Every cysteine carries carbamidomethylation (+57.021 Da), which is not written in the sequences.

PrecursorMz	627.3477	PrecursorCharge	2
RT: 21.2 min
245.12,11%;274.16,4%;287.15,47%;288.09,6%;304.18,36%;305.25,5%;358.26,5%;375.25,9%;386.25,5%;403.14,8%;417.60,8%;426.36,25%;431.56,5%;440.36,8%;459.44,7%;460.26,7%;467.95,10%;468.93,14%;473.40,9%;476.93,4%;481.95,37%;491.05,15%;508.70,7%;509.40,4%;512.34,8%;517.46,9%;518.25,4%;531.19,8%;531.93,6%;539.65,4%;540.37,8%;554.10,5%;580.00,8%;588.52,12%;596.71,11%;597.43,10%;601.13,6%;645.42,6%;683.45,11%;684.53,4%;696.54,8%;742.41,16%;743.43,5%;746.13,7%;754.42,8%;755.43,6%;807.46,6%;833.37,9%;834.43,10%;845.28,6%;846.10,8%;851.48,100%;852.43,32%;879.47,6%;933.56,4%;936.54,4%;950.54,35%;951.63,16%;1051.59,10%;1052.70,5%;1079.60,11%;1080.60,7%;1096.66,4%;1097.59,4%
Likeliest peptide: FRVPAGNHTVR
Conf.: secure, 99%
Modifications: none
Elemental formula: C55H88N20O14
Backbone bonds with an ion: 8 of 10
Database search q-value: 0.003
Protein match: Lipoprotein (MXAN_5683, Q1D0K2)
Protein positions: 381-391
Order not fixed by the main ion series: F1-R2, G6-N7
Labelled peaks: 274.16 [y2], 287.15 [b2-17], 304.18 [b2], 358.26 [y3-17], 375.25 [y3 or a3], 386.25 [b3-17], 403.14 [b3], 426.36 [y8^2+], 481.95 [b9-18^2+], 512.34 [y4], 683.45 [y6], 684.53 [y6 iso1], 742.41 [b7], 743.43 [b7 iso1], 754.42 [y7], 833.37 [y8-18], 834.43 [y8-17], 851.48 [y8], 852.43 [y8 iso1], 879.47 [b8], 933.56 [y9-17], 950.54 [y9], 951.63 [y9 iso1], 1051.59 [a10], 1079.60 [b10], 1080.60 [b10 iso1]

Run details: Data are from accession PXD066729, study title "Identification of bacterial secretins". Cell envelopes isolated by mechanical breakage and differential centrifugation, Triton X-100 autolysis, ultracentrifugation, CsCl and sucrose gradients; nozzle-enriched fractions or SDS-PAGE bands trypsin-digested; label-free LC-MS/MS on Orbitrap Elite. Enzymatic digestion was performed using trypsin. Spectra were acquired by CID fragmentation; the instrument was LTQ Orbitrap Elite. The fragment scans are low resolution (about ±0.5 m/z).